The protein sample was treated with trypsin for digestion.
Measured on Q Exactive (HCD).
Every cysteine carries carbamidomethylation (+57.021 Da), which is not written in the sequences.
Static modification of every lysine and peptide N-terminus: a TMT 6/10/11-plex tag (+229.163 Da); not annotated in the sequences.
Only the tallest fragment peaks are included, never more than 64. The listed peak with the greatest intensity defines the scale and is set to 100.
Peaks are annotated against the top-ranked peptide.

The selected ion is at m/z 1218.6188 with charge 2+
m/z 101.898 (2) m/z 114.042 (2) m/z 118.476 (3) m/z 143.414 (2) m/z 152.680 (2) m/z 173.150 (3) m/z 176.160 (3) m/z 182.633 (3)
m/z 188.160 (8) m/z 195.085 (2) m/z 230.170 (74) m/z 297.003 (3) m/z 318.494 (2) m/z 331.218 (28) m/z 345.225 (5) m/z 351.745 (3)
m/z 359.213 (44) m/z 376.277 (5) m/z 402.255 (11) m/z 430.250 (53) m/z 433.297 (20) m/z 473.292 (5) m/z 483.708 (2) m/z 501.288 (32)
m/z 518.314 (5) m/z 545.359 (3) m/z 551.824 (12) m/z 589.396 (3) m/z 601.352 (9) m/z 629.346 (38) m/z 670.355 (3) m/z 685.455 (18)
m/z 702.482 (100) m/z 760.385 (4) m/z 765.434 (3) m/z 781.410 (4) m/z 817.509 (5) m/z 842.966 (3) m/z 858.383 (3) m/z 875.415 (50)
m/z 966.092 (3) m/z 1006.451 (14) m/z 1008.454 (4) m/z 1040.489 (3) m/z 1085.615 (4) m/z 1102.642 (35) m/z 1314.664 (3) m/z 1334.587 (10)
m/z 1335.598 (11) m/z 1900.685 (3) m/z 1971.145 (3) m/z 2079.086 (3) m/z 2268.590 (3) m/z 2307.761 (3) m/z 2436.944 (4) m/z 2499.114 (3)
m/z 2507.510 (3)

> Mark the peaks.
  230.170 intact tag
  331.218 a1
  359.213 b1
  376.277 y1
  402.255 a2
  430.250 b2
  433.297 y2
  473.292 a3
  501.288 b3
  589.396 y3
  601.352 a4
  629.346 b4
  685.455 y4-NH3
  702.482 y4
  760.385 b5
  781.410 y12++
  817.509 y5
  858.383 b6-NH3
  875.415 b6
  1006.451 b7
  1085.615 y8-NH3
  1102.642 y8
  1334.587 b10
  1335.598 b10 isotope

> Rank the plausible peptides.
1) EAAQMDMVNDGVEDLRGK: 99%